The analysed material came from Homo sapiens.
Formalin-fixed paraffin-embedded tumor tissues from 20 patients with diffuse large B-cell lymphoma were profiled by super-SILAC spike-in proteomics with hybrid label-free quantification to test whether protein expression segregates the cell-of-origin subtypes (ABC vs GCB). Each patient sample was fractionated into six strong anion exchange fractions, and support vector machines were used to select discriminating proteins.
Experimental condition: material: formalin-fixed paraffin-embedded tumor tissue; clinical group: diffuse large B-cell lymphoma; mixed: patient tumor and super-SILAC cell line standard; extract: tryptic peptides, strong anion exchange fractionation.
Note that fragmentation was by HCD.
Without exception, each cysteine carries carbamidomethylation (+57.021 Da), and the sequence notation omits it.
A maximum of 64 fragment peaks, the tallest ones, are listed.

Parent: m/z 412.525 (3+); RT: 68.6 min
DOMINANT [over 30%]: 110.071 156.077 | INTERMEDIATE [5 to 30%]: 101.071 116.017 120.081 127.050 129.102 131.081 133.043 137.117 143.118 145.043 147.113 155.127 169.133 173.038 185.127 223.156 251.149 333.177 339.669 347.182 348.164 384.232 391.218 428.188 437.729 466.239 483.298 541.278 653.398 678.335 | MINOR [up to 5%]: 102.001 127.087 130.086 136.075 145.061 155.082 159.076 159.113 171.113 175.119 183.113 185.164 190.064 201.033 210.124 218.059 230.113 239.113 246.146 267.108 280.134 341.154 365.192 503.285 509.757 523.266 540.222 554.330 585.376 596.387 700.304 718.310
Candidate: CGSGPVHISGQH
Posterior probability: 99%
Close rivals: -
Theoretical neutral mass: 1234.5513 Da | Explained intensity: 58% | Bond coverage: 8 of 11 | Taxon: Homo sapiens | Observed mass: 1234.553 Da | Residues the ladder does not order: C1-G2, P5-V6, G10-Q11
What each peak is: 101.071 -> imm Q; 110.071 -> imm H; 127.050 -> int. GS-H2O; 127.087 -> int. GP-CO; 133.043 -> a1; 145.061 -> int. GS; 155.082 -> int. GP; 156.077 -> y1; 190.064 -> a2; 218.059 -> b2; 223.156 -> int. HI-CO; 251.149 -> int. HI; 267.108 -> y2-NH3; 339.669 -> y6^2+; 341.154 -> y3; 428.188 -> y4; 437.729 -> y8^2+; 466.239 -> y9^2+; 509.757 -> y10^2+; 523.266 -> y5-H2O; 540.222 -> b6-H2O; 541.278 -> y5; 678.335 -> y6